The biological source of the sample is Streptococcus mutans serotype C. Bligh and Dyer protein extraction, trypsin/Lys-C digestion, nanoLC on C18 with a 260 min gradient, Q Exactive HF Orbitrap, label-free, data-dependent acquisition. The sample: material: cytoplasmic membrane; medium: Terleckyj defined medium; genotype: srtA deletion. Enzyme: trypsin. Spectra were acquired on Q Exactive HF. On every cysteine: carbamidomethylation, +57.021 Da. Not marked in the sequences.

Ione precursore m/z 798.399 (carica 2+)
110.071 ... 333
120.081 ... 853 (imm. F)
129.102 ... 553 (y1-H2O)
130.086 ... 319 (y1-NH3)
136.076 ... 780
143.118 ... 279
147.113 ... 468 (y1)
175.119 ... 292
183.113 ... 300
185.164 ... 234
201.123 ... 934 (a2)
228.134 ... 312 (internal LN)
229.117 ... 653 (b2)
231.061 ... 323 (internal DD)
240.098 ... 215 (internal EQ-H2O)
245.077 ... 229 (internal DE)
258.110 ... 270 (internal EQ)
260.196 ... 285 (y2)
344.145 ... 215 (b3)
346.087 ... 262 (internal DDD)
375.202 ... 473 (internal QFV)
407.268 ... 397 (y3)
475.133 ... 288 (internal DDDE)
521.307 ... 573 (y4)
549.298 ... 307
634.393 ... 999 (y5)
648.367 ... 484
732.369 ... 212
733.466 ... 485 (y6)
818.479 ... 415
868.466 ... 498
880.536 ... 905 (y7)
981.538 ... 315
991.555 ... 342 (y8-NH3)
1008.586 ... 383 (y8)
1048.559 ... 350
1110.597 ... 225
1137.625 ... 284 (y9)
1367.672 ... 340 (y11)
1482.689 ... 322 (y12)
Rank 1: IDDDEQFVLNFLK - confident, 99%
Bonds covered: 12 of 12 | Protein match: alanine transaminase (IGS65_009315, A0AAX1K5F5) | Protein's organism: Streptococcus mutans | Residues the ladder does not order: none